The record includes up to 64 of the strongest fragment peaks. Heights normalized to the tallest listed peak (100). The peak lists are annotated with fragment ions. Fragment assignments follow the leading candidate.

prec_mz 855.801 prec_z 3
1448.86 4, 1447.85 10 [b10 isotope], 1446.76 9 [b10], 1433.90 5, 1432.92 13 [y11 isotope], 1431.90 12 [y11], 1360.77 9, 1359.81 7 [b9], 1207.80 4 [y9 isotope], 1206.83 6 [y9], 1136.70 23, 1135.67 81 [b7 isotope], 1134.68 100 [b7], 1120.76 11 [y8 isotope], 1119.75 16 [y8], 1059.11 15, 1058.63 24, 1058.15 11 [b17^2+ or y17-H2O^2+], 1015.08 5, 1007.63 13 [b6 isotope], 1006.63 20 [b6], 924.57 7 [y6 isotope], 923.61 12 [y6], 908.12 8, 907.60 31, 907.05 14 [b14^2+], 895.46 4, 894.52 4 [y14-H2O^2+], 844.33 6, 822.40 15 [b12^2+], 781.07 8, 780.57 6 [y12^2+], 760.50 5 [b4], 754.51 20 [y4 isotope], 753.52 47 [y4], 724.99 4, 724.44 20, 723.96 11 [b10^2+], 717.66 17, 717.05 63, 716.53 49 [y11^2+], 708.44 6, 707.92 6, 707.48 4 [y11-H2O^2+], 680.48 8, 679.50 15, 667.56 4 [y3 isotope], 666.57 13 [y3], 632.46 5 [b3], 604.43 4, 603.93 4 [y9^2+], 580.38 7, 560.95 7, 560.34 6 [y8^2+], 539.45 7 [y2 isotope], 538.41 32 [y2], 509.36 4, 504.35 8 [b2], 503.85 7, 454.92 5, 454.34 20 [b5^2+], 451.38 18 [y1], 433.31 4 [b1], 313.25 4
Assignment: (+304.21)-QAQQM(+15.99)VQPQSPVAVSQSK(+304.21) (very high, 99%)
Modified residues: a TMTpro tag on the N-terminus, oxidation on M5 and a TMTpro tag on K18; Calculated mass: 2564.3878 Da; Explained intensity: 66%; Backbone bonds with an ion: 14 of 17; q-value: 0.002; Source protein: Fibronectin (FN1, P02751); Residues: 32-49; Observed mass: 2564.381 Da; Residues the ladder does not order: P8-Q9, P11-V12, A13-V14

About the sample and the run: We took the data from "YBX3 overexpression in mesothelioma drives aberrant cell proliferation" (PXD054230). The specimen is from Homo sapiens. The sample: material: cultured cells; extract: OOPS interface (RNA-bound proteins); mixed conditions: mesothelioma patient-derived cell lines 7T, 8T, 13T and healthy primary control cells. enzyme=trypsin. Instrument: Orbitrap Fusion Lumos; fragmentation: CID. Low-resolution MS/MS; allow 0.5 m/z on fragment masses.